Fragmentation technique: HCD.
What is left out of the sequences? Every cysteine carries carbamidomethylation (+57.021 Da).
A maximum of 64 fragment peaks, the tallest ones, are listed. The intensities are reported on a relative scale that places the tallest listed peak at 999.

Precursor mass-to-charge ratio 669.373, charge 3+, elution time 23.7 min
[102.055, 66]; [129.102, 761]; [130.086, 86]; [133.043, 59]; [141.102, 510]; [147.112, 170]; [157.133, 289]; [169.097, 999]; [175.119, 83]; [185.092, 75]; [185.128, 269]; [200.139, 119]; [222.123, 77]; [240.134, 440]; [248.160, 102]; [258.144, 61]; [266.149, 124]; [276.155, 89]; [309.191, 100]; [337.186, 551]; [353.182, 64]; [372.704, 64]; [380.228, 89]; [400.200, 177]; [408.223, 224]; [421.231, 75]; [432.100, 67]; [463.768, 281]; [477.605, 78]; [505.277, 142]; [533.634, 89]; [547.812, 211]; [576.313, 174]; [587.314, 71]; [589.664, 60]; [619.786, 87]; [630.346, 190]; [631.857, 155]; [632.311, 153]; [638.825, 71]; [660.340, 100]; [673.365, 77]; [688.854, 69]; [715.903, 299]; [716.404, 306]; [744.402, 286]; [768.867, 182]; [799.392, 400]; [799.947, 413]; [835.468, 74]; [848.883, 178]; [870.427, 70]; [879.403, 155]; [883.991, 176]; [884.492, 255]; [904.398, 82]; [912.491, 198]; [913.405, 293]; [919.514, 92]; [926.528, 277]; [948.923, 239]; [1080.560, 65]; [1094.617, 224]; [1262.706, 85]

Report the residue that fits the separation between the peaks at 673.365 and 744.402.
It works out to 71.037, which fits alanine (A) (residue mass 71.037).

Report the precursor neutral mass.
First m/z − 1.00728, then × 3: 2005.097 Da.

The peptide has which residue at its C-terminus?
Residue: lysine (K).

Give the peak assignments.
y1 147.112; y2 276.155; y5 630.346; y8 926.528; y8²⁺ 463.768; y10 1094.617; y10²⁺ 547.812; y12 1262.706; y12²⁺ 631.857; y14²⁺ 715.903; y16²⁺ 799.947; y17²⁺ 835.468; y18²⁺ 883.991; y18³⁺ 589.664; y19²⁺ 919.514; b2 169.097; b3 240.134; b4 337.186; b5 408.223; b6 505.277; b7 576.313; b8 673.365; b9 744.402; b11 912.491; y1-H2O 129.102; y1-NH3 130.086; y2-H2O 258.144; b3-H2O 222.123; a2 141.102; a4 309.191; a5 380.228; a9 716.404; a11 884.492; int(AK) 200.139; int(PAP) 266.149; imm E 102.055

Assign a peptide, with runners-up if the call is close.
APAPAPAPAPAPAPAKPKEEK
Estimated probability: 95%